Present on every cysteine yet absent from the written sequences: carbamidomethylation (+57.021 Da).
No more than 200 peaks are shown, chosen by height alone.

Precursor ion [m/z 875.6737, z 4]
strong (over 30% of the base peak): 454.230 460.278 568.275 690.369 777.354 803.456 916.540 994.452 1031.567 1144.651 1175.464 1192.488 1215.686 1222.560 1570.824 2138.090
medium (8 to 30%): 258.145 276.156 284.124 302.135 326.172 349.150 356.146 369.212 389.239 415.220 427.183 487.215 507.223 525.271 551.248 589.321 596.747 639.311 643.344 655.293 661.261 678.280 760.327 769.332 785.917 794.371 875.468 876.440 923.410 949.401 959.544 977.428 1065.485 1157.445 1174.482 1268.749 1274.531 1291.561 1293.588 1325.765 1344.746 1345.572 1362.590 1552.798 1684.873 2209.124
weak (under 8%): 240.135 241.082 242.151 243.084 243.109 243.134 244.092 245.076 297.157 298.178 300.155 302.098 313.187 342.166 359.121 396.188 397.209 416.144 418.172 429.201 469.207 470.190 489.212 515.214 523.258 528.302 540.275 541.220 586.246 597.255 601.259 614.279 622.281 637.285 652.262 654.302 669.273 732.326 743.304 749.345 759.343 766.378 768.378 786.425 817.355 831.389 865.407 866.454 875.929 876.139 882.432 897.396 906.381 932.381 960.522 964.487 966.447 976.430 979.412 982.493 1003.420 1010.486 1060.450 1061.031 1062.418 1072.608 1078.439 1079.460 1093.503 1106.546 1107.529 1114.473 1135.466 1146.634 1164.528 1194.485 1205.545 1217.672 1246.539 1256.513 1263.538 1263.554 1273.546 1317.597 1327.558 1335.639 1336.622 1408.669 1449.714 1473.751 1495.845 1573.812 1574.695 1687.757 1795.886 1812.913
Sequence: YGQSAGNVGDEGGVAPDIQNPEEALDLITEAIEK (prob. 0.99)
PTMs: none; Elemental formula: C149H235N39O58; Calculated monoisotopic mass: 3498.6638 Da; Explained intensity: 67%; Backbone bonds with an ion: 25 of 33; Species: Sordaria macrospora; Measured neutral mass: 3498.666 Da; Order not fixed by the main ion series: Y1-Q3, S4-A5, G6-N7, G9-D10, P16-D17, P21-E22, E33-K34
Peak annotations:
- 242.15: int IQ
- 243.11: int QN
- 243.13: int IE
- 244.09: int EGG
- 245.08: int DE
- 258.15: y2-H2O
- 276.16: y2
- 284.12: int APD
- 300.16: int ALD
- 302.10: int GDE
- 302.14: int TEA
- 326.17: int PDI
- 349.15: b3
- 356.15: int PEE
- 359.12: int GDEG
- 389.24: y3
- 397.21: int APDI
- 415.22: int ITEA
- 418.17: b4-H2O
- 427.18: int PEEA
- 429.20: int EALD
- 454.23: int PDIQ
- 460.28: y4
- 469.21: int QNPE
- 470.19: int NPEE
- 489.21: b5-H2O
- 507.22: b5
- 568.28: int PDIQN
- 589.32: y5
- 655.29: int PEEALD
- 661.26: b7-NH3
- 678.28: b7
- 690.37: y6
- 759.34: b8-H2O
- 760.33: b8-NH3
- 777.35: b8
- 785.92: y14++
- 786.43: y14++ isotope
- 803.46: y7
- 817.36: b9-NH3
- 916.54: y8
- 932.38: b10-NH3
- 949.40: b10
- 1031.57: y9
- 1060.45: b11-H2O
- 1061.03: y19-NH3++
- 1078.44: b11
- 1135.47: b12
- 1144.65: y10
- 1174.48: b13-H2O
- 1175.46: b13-NH3
- 1192.49: b13
- 1215.69: y11
- 1273.55: b14-H2O
- 1274.53: b14-NH3
- 1291.56: b14
- 1344.75: y12
- 1345.57: b15-NH3
- 1362.59: b15
- 1552.80: y14-H2O
- 1570.82: y14
- 1574.70: b17
- 1684.87: y15
- 1687.76: b18
- 1795.89: y16-NH3
- 1812.91: y16
- 2138.09: y19
- 2209.12: y20

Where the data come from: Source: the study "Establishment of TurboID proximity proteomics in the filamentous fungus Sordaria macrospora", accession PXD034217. The sample material stems from Sordaria macrospora. Sample conditions: material: mycelium; medium: Sordaria Westergaard's medium with 50 nM biotin and 40 mg/L arginine; time: 4 days growth; treatment: biotin boost 10 µM, 30 min; extract: biotin affinity purification (Strep-Tactin). Protease used: trypsin. Instrument: Q Exactive HF. Peaks come from MaxQuant's processed lists, in which most multiply charged fragments are given as 1+.